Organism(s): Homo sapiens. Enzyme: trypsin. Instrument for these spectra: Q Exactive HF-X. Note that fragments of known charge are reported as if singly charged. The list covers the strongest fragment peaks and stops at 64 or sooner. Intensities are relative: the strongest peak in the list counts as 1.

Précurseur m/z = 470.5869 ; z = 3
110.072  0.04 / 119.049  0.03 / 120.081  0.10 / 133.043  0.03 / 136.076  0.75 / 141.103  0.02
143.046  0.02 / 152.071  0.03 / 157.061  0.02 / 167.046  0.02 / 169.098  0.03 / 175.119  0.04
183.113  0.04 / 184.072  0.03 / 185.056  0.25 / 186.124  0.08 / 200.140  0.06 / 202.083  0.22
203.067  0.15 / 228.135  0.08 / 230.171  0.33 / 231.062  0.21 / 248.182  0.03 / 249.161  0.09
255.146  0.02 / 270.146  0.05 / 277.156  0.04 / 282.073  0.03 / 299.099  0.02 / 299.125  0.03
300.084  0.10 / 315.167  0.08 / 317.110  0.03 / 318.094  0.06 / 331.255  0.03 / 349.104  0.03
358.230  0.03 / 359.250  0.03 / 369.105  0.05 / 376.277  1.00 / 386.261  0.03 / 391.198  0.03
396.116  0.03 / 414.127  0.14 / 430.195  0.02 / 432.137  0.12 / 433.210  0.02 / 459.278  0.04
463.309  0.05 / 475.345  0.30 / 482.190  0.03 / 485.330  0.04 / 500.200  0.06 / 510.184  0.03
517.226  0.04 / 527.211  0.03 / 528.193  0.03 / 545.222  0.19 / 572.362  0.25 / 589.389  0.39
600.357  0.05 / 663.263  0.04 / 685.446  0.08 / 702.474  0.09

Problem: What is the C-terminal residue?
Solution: Lysine (K)

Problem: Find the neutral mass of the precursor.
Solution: It is 1408.739 Da, since (m/z − 1.00728) × 3 gives that value.

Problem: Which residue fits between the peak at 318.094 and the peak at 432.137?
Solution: The observed gap, 114.043, agrees with the residue mass of asparagine (N), 114.043.

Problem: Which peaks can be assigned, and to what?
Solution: 376.277 y1, 475.345 y2, 589.389 y3, 702.474 y4, 231.062 b2, 318.094 b3, 432.137 b4, 545.222 b5, 359.250 y1-NH3, 572.362 y3-NH3, 685.446 y4-NH3, 300.084 b3-H2O, 414.127 b4-H2O, 527.211 b5-H2O, 528.193 b5-NH3, 203.067 a2, 517.226 a5, 184.072 int. SN-H2O, 200.140 int. NL-CO, 202.083 int. SN, 228.135 int. NL, 249.161 int. LY-CO, 277.156 int. LY, 299.099 int. DSN-H2O, 315.167 int. SNL, 317.110 int. DSN, 391.198 int. NLY, 430.195 int. DSNL, 136.076 Y immonium, 230.171 whole tag

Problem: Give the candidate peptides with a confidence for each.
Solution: DDSNLYINVK[+229.1629]
P(correct): 99%

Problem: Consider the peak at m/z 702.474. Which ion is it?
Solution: m/z 702.474 is labelled y4, which refers to the last 4 residues (INVK), charge 1+.

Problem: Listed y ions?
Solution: y1, y2, y3 and y4.